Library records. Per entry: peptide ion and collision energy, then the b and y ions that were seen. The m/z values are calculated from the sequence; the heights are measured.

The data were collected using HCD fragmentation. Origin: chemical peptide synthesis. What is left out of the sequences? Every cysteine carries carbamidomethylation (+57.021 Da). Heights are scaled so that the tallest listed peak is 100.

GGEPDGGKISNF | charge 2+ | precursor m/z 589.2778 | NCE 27
- 115.050 (int. 6.0) (b2+)
- 166.086 (int. 5.0) (y1+)
- 244.093 (int. 7.0) (b3+)
- 280.129 (int. 3.0) (y2+)
- 367.161 (int. 1.0) (y3+)
- 467.735 (int. 100.0) (y9++)
- 532.256 (int. 1.0) (y10++)
- 665.362 (int. 1.0) (y6+)
- 722.383 (int. 8.0) (y7+)
- 811.394 (int. 2.0) (b9+)
- 837.410 (int. 8.0) (y8+)
- 898.427 (int. 2.0) (b10+)
- 934.463 (int. 23.0) (y9+)
- 1012.469 (int. 2.0) (b11+)

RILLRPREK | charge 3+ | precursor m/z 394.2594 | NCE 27
- 147.113 (int. 20.0) (y1+)
- 270.192 (int. 13.7) (b2+)
- 326.734 (int. 78.9) (b5++)
- 383.277 (int. 34.7) (b3+)
- 453.311 (int. 34.7) (b7++)
- 456.293 (int. 20.0) (y7++)
- 496.361 (int. 28.4) (b4+)
- 512.835 (int. 36.8) (y8++)
- 517.833 (int. 29.5) (b8++)
- 529.309 (int. 100.0) (y4+)

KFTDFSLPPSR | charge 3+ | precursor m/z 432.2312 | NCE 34
- 175.119 (int. 30.0) (y1+)
- 180.106 (int. 2.0) (y3++)
- 228.632 (int. 39.0) (y4++)
- 262.151 (int. 4.0) (y2+)
- 276.171 (int. 3.0) (b2+)
- 359.204 (int. 49.0) (y3+)
- 377.218 (int. 3.0) (b3+)
- 456.257 (int. 100.0) (y4+)
- 492.245 (int. 10.0) (b4+)
- 569.341 (int. 4.0) (y5+)
- 639.314 (int. 4.0) (b5+)
- 656.373 (int. 2.0) (y6+)
- 726.346 (int. 10.0) (b6+)
- 839.430 (int. 2.0) (b7+)

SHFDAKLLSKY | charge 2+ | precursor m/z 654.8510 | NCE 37
- 182.081 (int. 8.0) (y1+)
- 225.098 (int. 100.0) (b2+)
- 310.176 (int. 16.0) (y2+)
- 372.167 (int. 15.0) (b3+)
- 397.208 (int. 8.0) (y3+)
- 487.194 (int. 12.0) (b4+)
- 510.292 (int. 4.0) (y4+)
- 558.231 (int. 11.0) (b5+)
- 564.314 (int. 2.0) (b10++)
- 611.335 (int. 4.0) (y10++)
- 623.376 (int. 3.0) (y5+)
- 686.326 (int. 7.0) (b6+)
- 751.471 (int. 2.0) (y6+)
- 799.410 (int. 7.0) (b7+)
- 822.508 (int. 3.0) (y7+)
- 912.494 (int. 5.0) (b8+)
- 937.535 (int. 7.0) (y8+)
- 999.526 (int. 2.0) (b9+)
- 1084.604 (int. 8.0) (y9+)

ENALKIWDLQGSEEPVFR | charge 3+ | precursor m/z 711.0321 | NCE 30
- 175.119 (int. 11.0) (y1+)
- 259.658 (int. 7.0) (y4++)
- 322.187 (int. 8.0) (y2+)
- 421.256 (int. 2.0) (y3+)
- 432.217 (int. 2.0) (y7++)
- 518.309 (int. 54.0) (y4+)
- 524.757 (int. 3.0) (y9++)
- 542.295 (int. 5.0) (b9++)
- 556.309 (int. 4.0) (b5+)
- 581.299 (int. 3.0) (y10++)
- 647.351 (int. 24.0) (y5+)
- 669.393 (int. 7.0) (b6+)
- 678.351 (int. 2.0) (b12++)
- 731.852 (int. 2.0) (y12++)
- 776.394 (int. 22.0) (y6+)
- 855.472 (int. 3.0) (b7+)
- 863.426 (int. 21.0) (y7+)
- 920.447 (int. 100.0) (y8+)
- 970.499 (int. 8.0) (b8+)
- 1048.506 (int. 22.0) (y9+)
- 1083.583 (int. 5.0) (b9+)
- 1161.590 (int. 5.0) (y10+)
- 1276.617 (int. 5.0) (y11+)
- 1462.696 (int. 3.0) (y12+)

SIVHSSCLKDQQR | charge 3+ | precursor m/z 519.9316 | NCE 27
- 175.119 (int. 2.0) (y1+)
- 201.123 (int. 39.0) (b2+)
- 300.192 (int. 5.0) (b3+)
- 303.178 (int. 1.0) (y2+)
- 337.683 (int. 3.0) (y5++)
- 394.225 (int. 1.0) (y6++)
- 431.236 (int. 11.0) (y3+)
- 437.251 (int. 8.0) (b4+)
- 474.240 (int. 2.0) (y7++)
- 517.756 (int. 9.0) (y8++)
- 524.283 (int. 2.0) (b5+)
- 546.263 (int. 17.0) (y4+)
- 561.272 (int. 62.0) (y9++)
- 564.279 (int. 7.0) (b10++)
- 629.802 (int. 98.0) (y10++)
- 674.358 (int. 8.0) (y5+)
- 679.336 (int. 100.0) (y11++)
- 771.345 (int. 5.0) (b7+)
- 787.442 (int. 2.0) (y6+)
- 884.429 (int. 3.0) (b8+)
- 1034.505 (int. 2.0) (y8+)
- 1121.537 (int. 4.0) (y9+)

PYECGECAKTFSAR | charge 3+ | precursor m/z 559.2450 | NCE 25
- 175.119 (int. 3.0) (y1+)
- 261.123 (int. 23.0) (b2+)
- 291.156 (int. 1.0) (y5++)
- 333.188 (int. 3.0) (y3+)
- 355.203 (int. 3.0) (y6++)
- 390.166 (int. 9.0) (b3+)
- 390.722 (int. 2.0) (y7++)
- 470.737 (int. 7.0) (y8++)
- 480.257 (int. 7.0) (y4+)
- 550.197 (int. 4.0) (b4+)
- 563.769 (int. 13.0) (y10++)
- 581.304 (int. 19.0) (y5+)
- 598.739 (int. 2.0) (b10++)
- 643.784 (int. 39.0) (y11++)
- 708.306 (int. 100.0) (y12++)
- 709.399 (int. 5.0) (y6+)
- 736.261 (int. 3.0) (b6+)
- 780.436 (int. 3.0) (y7+)
- 789.837 (int. 73.0) (y13++)
- 896.291 (int. 2.0) (b7+)
- 940.467 (int. 2.0) (y8+)
- 967.328 (int. 3.0) (b8+)

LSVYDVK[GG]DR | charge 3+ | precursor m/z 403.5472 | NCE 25
- 175.119 (int. 25.0) (y1+)
- 201.123 (int. 39.0) (b2+)
- 266.646 (int. 7.0) (y3++)
- 290.146 (int. 34.0) (y2+)
- 300.192 (int. 4.0) (b3+)
- 316.180 (int. 23.0) (y4++)
- 373.693 (int. 6.0) (y5++)
- 455.225 (int. 83.0) (y6++)
- 463.255 (int. 2.0) (b4+)
- 504.759 (int. 22.0) (y7++)
- 532.284 (int. 78.0) (y3+)
- 548.275 (int. 23.0) (y8++)
- 578.282 (int. 14.0) (b5+)
- 631.352 (int. 45.0) (y4+)
- 746.379 (int. 100.0) (y5+)
- 909.442 (int. 98.0) (y6+)

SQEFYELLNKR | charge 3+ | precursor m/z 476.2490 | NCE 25
- 175.119 (int. 2.0) (y1+)
- 216.098 (int. 25.0) (b2+)
- 265.674 (int. 1.0) (y4++)
- 322.216 (int. 6.0) (y5++)
- 345.140 (int. 4.0) (b3+)
- 386.737 (int. 3.0) (y6++)
- 417.257 (int. 8.0) (y3+)
- 468.269 (int. 17.0) (y7++)
- 530.341 (int. 10.0) (y4+)
- 541.803 (int. 29.0) (y8++)
- 606.325 (int. 100.0) (y9++)
- 643.425 (int. 9.0) (y5+)
- 670.354 (int. 4.0) (y10++)
- 772.468 (int. 7.0) (y6+)
- 935.531 (int. 5.0) (y7+)

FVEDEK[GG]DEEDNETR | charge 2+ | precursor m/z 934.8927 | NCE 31
- 175.119 (int. 12.0) (y1+)
- 247.144 (int. 49.0) (b2+)
- 276.167 (int. 29.0) (y2+)
- 376.187 (int. 11.0) (b3+)
- 405.209 (int. 11.0) (y3+)
- 491.214 (int. 16.0) (b4+)
- 519.252 (int. 36.0) (y4+)
- 620.256 (int. 7.0) (b5+)
- 625.268 (int. 13.0) (y9++)
- 634.279 (int. 32.0) (y5+)
- 689.789 (int. 8.0) (y10++)
- 747.303 (int. 16.0) (y11++)
- 763.322 (int. 36.0) (y6+)
- 811.824 (int. 30.0) (y12++)
- 861.358 (int. 12.0) (y13++)
- 862.394 (int. 11.0) (b6+)
- 892.364 (int. 48.0) (y7+)
- 977.421 (int. 5.0) (b7+)
- 1007.391 (int. 100.0) (y8+)
- 1106.464 (int. 2.0) (b8+)
- 1235.506 (int. 2.0) (b9+)
- 1249.529 (int. 36.0) (y9+)
- 1350.533 (int. 1.0) (b10+)
- 1378.572 (int. 18.0) (y10+)
- 1493.599 (int. 22.0) (y11+)
- 1622.641 (int. 20.0) (y12+)

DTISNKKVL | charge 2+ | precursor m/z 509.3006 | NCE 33
- 132.102 (int. 22.0) (y1+)
- 217.082 (int. 85.0) (b2+)
- 231.170 (int. 25.0) (y2+)
- 330.172 (int. 31.0) (b6++)
- 344.721 (int. 21.0) (y6++)
- 359.265 (int. 28.0) (y3+)
- 394.219 (int. 4.0) (b7++)
- 401.263 (int. 41.0) (y7++)
- 417.198 (int. 7.0) (b4+)
- 443.753 (int. 37.0) (b8++)
- 451.787 (int. 21.0) (y8++)
- 487.360 (int. 13.0) (y4+)
- 601.403 (int. 14.0) (y5+)
- 659.336 (int. 7.0) (b6+)
- 688.435 (int. 100.0) (y6+)
- 787.431 (int. 39.0) (b7+)
- 801.519 (int. 28.0) (y7+)
- 886.499 (int. 13.0) (b8+)